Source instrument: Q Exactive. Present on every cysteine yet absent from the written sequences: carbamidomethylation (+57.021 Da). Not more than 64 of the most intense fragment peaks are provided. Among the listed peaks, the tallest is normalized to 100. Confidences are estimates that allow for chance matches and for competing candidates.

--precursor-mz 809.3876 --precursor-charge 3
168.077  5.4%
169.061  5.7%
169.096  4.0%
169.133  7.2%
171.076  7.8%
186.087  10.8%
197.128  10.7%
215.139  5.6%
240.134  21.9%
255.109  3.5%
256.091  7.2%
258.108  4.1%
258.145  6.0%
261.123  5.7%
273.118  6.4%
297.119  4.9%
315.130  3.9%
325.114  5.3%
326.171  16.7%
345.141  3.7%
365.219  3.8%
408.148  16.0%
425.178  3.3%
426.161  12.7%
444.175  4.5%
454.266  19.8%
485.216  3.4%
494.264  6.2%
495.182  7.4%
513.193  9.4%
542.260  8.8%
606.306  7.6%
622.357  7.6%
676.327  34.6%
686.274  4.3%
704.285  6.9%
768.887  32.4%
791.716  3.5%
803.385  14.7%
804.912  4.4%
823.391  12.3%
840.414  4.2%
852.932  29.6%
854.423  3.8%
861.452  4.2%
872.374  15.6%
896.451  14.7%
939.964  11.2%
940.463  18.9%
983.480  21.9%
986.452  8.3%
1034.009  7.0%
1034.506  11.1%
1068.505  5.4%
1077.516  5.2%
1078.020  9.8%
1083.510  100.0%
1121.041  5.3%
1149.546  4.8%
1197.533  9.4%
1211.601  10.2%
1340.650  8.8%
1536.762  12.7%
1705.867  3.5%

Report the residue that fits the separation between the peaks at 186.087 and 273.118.
Delta = 87.031; match: serine (S) (residue mass 87.032).

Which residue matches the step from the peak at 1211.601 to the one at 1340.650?
Peak-to-peak difference 129.049; matches glutamate (E), residue mass 129.043.

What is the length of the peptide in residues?
Residue count: 22.

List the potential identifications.
QGSSTSSSPAPVEKPYFPICMR (prob. 99%)

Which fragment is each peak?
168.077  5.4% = b2-H2O
169.061  5.7% = b2-NH3
169.096  4.0% = internal PA
169.133  7.2% = internal PV-CO
171.076  7.8% = unknown
186.087  10.8% = b2
197.128  10.7% = internal PV
215.139  5.6% = unknown
240.134  21.9% = internal EK-H2O
255.109  3.5% = b3-H2O
256.091  7.2% = b3-NH3
258.108  4.1% = unknown
258.145  6.0% = internal EK
261.123  5.7% = internal PY
273.118  6.4% = b3
297.119  4.9% = unknown
315.130  3.9% = unknown
325.114  5.3% = unknown
326.171  16.7% = internal PVE
345.141  3.7% = unknown
365.219  3.8% = internal PAPV
408.148  16.0% = unknown
425.178  3.3% = unknown
426.161  12.7% = unknown
444.175  4.5% = b5-NH3
454.266  19.8% = internal PVEK
485.216  3.4% = y7-NH3^2
494.264  6.2% = internal PAPVE
495.182  7.4% = unknown
513.193  9.4% = unknown
542.260  8.8% = y8^2
606.306  7.6% = y9^2
622.357  7.6% = internal PAPVEK
676.327  34.6% = y5
686.274  4.3% = unknown
704.285  6.9% = b8-H2O
768.887  32.4% = y12^2
791.716  3.5% = unknown
803.385  14.7% = p-H2O^3
804.912  4.4% = unknown
823.391  12.3% = y6
840.414  4.2% = unknown
852.932  29.6% = y14^2
854.423  3.8% = unknown
861.452  4.2% = unknown
872.374  15.6% = b10-H2O
896.451  14.7% = y15^2
939.964  11.2% = y16^2
940.463  18.9% = y16^2 13C
983.480  21.9% = y17^2
986.452  8.3% = y7
1034.009  7.0% = y18^2
1034.506  11.1% = y18^2 13C
1068.505  5.4% = b12-H2O
1077.516  5.2% = y19^2
1078.020  9.8% = y19^2 13C
1083.510  100.0% = y8
1121.041  5.3% = y20^2
1149.546  4.8% = y21^2
1197.533  9.4% = b13-H2O
1211.601  10.2% = y9
1340.650  8.8% = y10
1536.762  12.7% = y12
1705.867  3.5% = unknown